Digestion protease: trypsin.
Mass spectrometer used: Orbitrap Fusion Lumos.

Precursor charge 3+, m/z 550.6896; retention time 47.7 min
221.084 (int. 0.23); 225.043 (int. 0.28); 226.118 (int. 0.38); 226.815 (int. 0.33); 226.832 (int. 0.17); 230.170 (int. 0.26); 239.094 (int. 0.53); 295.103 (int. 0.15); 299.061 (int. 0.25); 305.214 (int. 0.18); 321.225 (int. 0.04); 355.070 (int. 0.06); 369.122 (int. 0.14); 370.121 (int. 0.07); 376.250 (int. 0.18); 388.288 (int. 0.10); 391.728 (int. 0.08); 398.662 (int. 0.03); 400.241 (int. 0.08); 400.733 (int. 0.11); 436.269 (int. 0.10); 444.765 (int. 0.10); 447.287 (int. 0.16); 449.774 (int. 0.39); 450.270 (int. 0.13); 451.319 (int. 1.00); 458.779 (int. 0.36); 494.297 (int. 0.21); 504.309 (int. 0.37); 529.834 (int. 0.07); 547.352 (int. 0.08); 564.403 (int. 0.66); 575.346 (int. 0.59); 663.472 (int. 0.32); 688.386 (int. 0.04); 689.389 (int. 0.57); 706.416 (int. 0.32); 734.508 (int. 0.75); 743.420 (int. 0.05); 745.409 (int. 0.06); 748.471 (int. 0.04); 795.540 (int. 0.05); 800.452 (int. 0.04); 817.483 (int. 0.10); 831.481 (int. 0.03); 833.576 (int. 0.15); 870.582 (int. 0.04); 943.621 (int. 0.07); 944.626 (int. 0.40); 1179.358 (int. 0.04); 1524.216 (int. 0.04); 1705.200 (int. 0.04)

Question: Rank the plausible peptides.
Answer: AAGANK[TMTpro]VAVIK[TMTpro] (99%)

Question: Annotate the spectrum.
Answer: y1 451.319, y2 564.403, y3 663.472, y4 734.508, y5 833.576, b6 817.483, b7^2 458.779, b8^2 494.297, b6-17 800.452, b6-18^2 400.241, b6-17^2 400.733, b7-18^2 449.774, b7-17^2 450.270, whole tag 305.214